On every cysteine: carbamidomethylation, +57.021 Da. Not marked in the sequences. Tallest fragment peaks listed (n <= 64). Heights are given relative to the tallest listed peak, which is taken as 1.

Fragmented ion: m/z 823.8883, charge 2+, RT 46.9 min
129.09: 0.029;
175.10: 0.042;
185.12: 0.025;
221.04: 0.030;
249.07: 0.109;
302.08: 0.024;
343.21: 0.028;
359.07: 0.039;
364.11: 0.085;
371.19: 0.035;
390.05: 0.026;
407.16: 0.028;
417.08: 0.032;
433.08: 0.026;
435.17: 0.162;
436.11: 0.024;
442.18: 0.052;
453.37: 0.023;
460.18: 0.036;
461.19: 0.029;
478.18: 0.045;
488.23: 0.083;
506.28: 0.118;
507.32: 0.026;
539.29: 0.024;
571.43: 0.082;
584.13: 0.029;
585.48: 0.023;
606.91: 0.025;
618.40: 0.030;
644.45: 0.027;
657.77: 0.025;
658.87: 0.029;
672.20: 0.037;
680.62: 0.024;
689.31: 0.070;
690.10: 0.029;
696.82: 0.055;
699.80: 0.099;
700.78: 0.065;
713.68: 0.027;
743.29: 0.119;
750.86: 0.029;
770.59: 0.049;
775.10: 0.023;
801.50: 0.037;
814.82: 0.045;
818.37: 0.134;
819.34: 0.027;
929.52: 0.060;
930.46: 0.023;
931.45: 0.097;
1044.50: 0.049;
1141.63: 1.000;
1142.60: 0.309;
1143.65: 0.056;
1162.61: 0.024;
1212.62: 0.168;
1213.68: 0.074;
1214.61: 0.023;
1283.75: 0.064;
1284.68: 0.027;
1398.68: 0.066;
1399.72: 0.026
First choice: no peptide assigned
Precursor neutral mass: 1645.762 Da

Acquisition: Material from Homo sapiens was analysed. Sample details: strain: HEK293T; material: cells; treatment: biotin; extract: streptavidin pull-down of biotinylated proteins. The digest was prepared with trypsin. Recorded with HCD fragmentation (instrument: Orbitrap Fusion). Low-resolution MS/MS; allow 0.5 m/z on fragment masses.